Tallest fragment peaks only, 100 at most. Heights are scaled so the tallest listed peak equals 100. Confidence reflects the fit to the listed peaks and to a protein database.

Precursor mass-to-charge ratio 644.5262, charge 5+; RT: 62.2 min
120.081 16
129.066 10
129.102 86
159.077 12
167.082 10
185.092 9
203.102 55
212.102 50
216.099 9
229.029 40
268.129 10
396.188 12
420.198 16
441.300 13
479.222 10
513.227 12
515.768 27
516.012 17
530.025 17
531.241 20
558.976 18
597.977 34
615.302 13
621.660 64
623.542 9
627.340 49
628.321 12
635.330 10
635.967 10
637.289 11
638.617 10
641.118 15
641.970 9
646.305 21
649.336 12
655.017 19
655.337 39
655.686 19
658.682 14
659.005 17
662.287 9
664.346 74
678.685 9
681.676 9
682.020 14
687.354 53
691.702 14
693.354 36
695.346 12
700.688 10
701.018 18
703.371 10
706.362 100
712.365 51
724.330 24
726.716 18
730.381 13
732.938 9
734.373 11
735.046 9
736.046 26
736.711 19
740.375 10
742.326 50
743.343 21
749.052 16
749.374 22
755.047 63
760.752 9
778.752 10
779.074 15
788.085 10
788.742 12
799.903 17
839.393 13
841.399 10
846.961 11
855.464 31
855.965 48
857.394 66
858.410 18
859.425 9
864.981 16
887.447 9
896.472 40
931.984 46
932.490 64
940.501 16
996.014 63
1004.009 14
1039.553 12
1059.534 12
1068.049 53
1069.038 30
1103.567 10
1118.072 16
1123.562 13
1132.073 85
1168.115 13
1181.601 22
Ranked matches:
* KELEDLVRREHASIDAQSGAGVPNPSTSASP [90%]
PTMs: none
Precursor mass error: -0.5 ppm
Cleavages seen: 12 of 30
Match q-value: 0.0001
Taxon: Homo sapiens
Matched peaks:
203.102  y2
646.305  y7
857.394  y9
615.302  b5
703.371  b11(2+)
896.472  b15(2+)
597.977  b15(3+)
931.984  b16(2+)
621.660  b16(3+)
996.014  b17(2+)
664.346  b17(3+)
1039.553  b18(2+)
693.354  b18(3+)
1068.049  b19(2+)
712.365  b19(3+)
1103.567  b20(2+)
736.046  b20(3+)
1132.073  b21(2+)
755.047  b21(3+)
1181.601  b22(2+)
788.085  b22(3+)
185.092  y2-H2O
531.241  y6-H2O
742.326  y8-H2O
839.393  y9-H2O
730.381  b12-NH3(2+)
1059.534  b19-NH3(2+)
1123.562  b21-NH3(2+)
641.118  p-NH3(5+)
129.066  int GA
159.077  int AS
212.102  int PN
216.099  int QS
396.188  int PNPS
932.490  b16(2+) 13C

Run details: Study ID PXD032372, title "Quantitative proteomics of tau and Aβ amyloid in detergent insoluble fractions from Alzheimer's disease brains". Organism of origin: Homo sapiens. Conditions of this sample: material: frontal cortex; clinical group: Alzheimer's disease. Proteins were digested with Lys-N. Recorded with HCD fragmentation (instrument: Orbitrap Eclipse).